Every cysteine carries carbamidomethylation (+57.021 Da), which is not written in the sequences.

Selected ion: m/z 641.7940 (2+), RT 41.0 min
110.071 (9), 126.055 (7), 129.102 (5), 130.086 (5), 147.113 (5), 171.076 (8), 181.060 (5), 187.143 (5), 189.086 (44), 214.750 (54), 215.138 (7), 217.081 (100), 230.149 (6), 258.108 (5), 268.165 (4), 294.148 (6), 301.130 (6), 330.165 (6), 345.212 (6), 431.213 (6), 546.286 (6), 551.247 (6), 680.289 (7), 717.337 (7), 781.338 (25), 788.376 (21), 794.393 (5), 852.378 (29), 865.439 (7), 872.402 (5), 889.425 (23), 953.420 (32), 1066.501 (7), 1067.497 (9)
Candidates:
- SELTATEQEM[Oxidation]K [0.99]
PTMs: oxidation on M10
Calculated monoisotopic mass: 1281.5758 Da
Share of listed intensity explained: 75%
Bond coverage: 8 of 10
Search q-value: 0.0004
Precursor neutral mass: 1281.573 Da
Fragment matches: y1 147.11, y2 294.15, y4 551.25, y5 680.29, y6 781.34, y7 852.38, y8 953.42, y9 1066.50, b2 217.08, b3 330.17, b4 431.21, y1-H2O 129.10, y1-NH3 130.09, y2-CH4SO 230.15, y6-CH4SO 717.34, y7-CH4SO 788.38, y8-CH4SO 889.43, a2 189.09, int. LT-CO 187.14, int. LT 215.14, int. EQ 258.11, y9+i 1067.50

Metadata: Sample details: organism: microbial mat metagenome (Epsilon- and Gammaproteobacteria); material: filamentous microbial biofilm; setting: shallow-water marine gas vent, about 3 m depth; extract: total protein, Laemmli buffer and urea, in-gel trypsin digest; method: label-free nanoLC-MS/MS, C18, Q Exactive HF, data-dependent acquisition. Digestion of the proteins employed trypsin.